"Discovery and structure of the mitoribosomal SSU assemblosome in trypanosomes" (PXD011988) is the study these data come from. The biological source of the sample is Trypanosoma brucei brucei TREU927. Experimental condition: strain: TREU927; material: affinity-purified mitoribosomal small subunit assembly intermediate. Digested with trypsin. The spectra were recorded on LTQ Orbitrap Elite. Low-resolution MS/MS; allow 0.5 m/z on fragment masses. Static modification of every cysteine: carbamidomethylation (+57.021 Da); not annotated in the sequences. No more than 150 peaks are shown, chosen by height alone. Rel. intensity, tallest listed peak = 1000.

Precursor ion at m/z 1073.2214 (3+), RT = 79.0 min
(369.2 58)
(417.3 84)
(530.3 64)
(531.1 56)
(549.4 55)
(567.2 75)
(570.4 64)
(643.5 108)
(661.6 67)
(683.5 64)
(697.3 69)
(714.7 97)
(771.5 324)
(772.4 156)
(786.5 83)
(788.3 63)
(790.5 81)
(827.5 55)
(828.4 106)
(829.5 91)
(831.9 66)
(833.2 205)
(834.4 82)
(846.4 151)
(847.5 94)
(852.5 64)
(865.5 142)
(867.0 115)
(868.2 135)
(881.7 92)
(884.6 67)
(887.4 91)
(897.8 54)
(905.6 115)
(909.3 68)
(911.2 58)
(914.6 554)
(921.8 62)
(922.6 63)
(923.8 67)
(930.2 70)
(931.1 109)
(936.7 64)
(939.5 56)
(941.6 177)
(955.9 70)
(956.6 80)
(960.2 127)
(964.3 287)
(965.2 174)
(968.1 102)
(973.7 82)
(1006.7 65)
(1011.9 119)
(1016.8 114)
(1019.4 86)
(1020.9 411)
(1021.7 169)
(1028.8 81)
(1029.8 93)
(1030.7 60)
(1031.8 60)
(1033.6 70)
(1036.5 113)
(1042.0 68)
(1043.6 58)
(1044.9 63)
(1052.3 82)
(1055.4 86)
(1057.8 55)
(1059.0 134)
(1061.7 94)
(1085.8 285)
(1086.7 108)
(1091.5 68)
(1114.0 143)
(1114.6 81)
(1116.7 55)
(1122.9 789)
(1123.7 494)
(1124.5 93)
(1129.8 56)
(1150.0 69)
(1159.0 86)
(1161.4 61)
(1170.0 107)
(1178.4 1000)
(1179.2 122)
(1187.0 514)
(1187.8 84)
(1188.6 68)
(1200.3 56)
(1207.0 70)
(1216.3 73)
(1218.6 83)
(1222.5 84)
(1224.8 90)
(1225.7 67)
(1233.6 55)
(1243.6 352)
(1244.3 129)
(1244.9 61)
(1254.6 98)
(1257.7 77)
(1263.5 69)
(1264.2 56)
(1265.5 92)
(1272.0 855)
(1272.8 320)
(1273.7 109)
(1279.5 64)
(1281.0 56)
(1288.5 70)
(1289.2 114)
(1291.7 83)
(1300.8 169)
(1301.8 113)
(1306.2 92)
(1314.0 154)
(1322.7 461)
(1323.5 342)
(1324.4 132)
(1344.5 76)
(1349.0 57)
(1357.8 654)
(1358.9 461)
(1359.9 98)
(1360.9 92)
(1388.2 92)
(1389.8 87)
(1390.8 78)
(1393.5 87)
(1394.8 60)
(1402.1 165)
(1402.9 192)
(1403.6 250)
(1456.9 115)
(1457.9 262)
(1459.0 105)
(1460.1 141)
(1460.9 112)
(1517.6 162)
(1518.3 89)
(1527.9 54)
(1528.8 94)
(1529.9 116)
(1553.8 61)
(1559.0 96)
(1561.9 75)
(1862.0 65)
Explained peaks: 417.3 y3 +LER, 530.3 y4 +L, 643.5 y5 +L, 771.5 y7 +GA, 884.6 y8 +L, 941.6 y9 +G, 1028.8 y10 +S, 1085.8 y11 +G, 1300.8 y14 +GGT, 1357.8 y15 +G, 1456.9 y16 +V, 1527.9 y17 +A, 833.2 y18^2 +H, 914.6 y19^2 +Y, 964.3 y20^2 +V, 1020.9 y21^2 +L, 1122.9 y23^2 +GF, 1187.0 y24^2 +Q, 1272.0 y26^2 +GL, 1322.7 y27^2 +T, 1460.1 y29^2 +N[Deamidated]C, 1517.6 y30^2 +D, 846.4 b8, 1291.7 b12, 1553.8 b14 +VY, 881.7 b16^2 +HA, 931.1 b17^2 +V, 1016.8 b20^2 +GGG, 1457.9 b30^2, 828.4 b8-H2O, 1243.6 y25^2 or y13, 772.4 y7 13C, 847.5 b8 13C, 1086.7 y11 13C, 1301.8 y14 13C, 1358.9 y15 13C
Possible peptides: {"LADN[Deamidated]CTGLQGFLVYHAVGGGTGSGLGALLLER": "65%", "LADNCTGLQ[Deamidated]GFLVYHAVGGGTGSGLGALLLER": "5%"}